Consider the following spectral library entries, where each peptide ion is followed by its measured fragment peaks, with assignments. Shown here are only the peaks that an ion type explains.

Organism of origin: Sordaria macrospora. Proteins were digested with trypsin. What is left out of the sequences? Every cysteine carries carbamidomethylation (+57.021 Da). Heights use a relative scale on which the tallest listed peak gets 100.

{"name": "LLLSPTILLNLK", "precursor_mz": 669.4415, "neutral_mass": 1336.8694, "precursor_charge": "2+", "Mz": [129.102, 147.113, 173.128, 181.096, 199.108, 199.180, 201.123, 227.175, 260.194, 296.196, 312.189, 314.205, 340.258, 341.215, 374.238, 427.292, 456.299, 487.321, 490.808, 600.408, 607.378, 625.391, 713.489, 814.529, 911.590, 998.625, 1111.705], "ab": [4, 5, 3, 3, 5, 88, 16, 100, 2, 4, 5, 3, 12, 3, 10, 6, 31, 15, 4, 20, 7, 3, 12, 17, 74, 57, 44], "ion": ["y1-H2O", "y1", "int LS-CO", "int PT-H2O", "int PT", "a2", "int LS", "b2", "y2", "int LLS-H2O", "int PTI", "int LLS", "b3", "int LLN", "y3", "b4", "y8 2+", "y4", "y9-H2O 2+", "y5", "b6-H2O", "b6", "y6", "y7", "y8", "y9", "y10"]}
Conf.: almost certain, 99%

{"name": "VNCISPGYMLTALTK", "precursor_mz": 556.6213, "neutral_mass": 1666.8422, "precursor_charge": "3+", "Mz": [127.087, 129.102, 130.086, 133.043, 136.076, 145.098, 147.113, 155.081, 157.097, 173.091, 185.092, 185.129, 187.144, 197.092, 197.128, 214.119, 215.140, 217.137, 230.149, 242.112, 245.132, 246.126, 248.160, 268.166, 274.121, 275.080, 286.175, 318.144, 343.142, 357.124, 361.153, 361.243, 374.147, 387.220, 388.162, 399.261, 405.175, 417.215, 432.281, 449.183, 475.193, 487.233, 515.316, 533.329, 547.799, 574.265, 628.396, 646.412, 710.329, 728.344, 777.452, 873.389, 874.380, 997.528, 1094.587], "ab": [2, 12, 4, 8, 100, 1, 12, 9, 2, 6, 2, 2, 5, 3, 4, 11, 7, 11, 6, 5, 3, 11, 32, 13, 4, 11, 10, 11, 6, 1, 9, 18, 25, 5, 6, 3, 3, 8, 20, 3, 5, 6, 2, 60, 1, 6, 7, 72, 2, 19, 43, 2, 8, 8, 2], "ion": ["int PG-CO", "y1-H2O", "y1-NH3", "immonium C(cam)", "immonium Y", "int TA-CO", "y1", "int PG", "int SP-CO", "int TA", "int SP", "int AL", "int LT-CO", "b2-NH3", "int LT-H2O", "b2", "int LT", "int ML-CO", "y2-H2O", "int SPG", "int ML", "int CI-CO", "y2", "int LTA-H2O", "int CI", "int NC", "int LTA", "int PGY", "int CIS-H2O", "b3-NH3", "int CIS", "y3", "b3", "int TALT", "int NCI", "int LTAL", "int SPGY", "int MLTA", "y4", "int PGYM", "int NCIS", "b4", "y5-H2O", "y5", "y10 2+", "b5", "y6-H2O", "y6", "b7-H2O", "b7", "y7", "b8-H2O", "b8-NH3", "y9", "y10"]}
Conf.: almost certain, 99%

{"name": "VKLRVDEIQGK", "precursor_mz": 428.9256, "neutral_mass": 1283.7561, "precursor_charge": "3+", "Mz": [101.071, 101.107, 102.055, 129.102, 130.086, 147.112, 186.124, 187.107, 204.134, 211.144, 228.169, 314.182, 315.165, 332.192, 395.905, 420.753, 445.274, 472.760, 484.289, 520.791, 529.304, 574.320, 584.346, 584.837, 593.350, 689.334, 711.448, 788.414, 840.487, 953.565, 1039.585, 1057.591, 1168.661], "ab": [6, 1, 1, 100, 9, 12, 7, 1, 20, 2, 3, 6, 9, 6, 6, 1, 4, 4, 7, 4, 74, 6, 2, 7, 72, 2, 1, 1, 5, 1, 4, 3, 13], "ion": ["immonium Q", "immonium K", "immonium E", "y1-H2O", "y1-NH3", "y1", "y2-H2O", "y2-NH3", "y2", "b2-NH3", "b2", "y3-H2O", "y3-NH3", "y3", "y10 3+", "b7 2+", "y4", "y8 2+", "int LRVD", "y9-NH3 2+", "y9 2+", "y5", "y10-H2O 2+", "y10-NH3 2+", "y10 2+", "y6", "b6", "y7", "b7", "b8", "y9-H2O", "y9", "y10-NH3"]}
Conf.: almost certain, 99%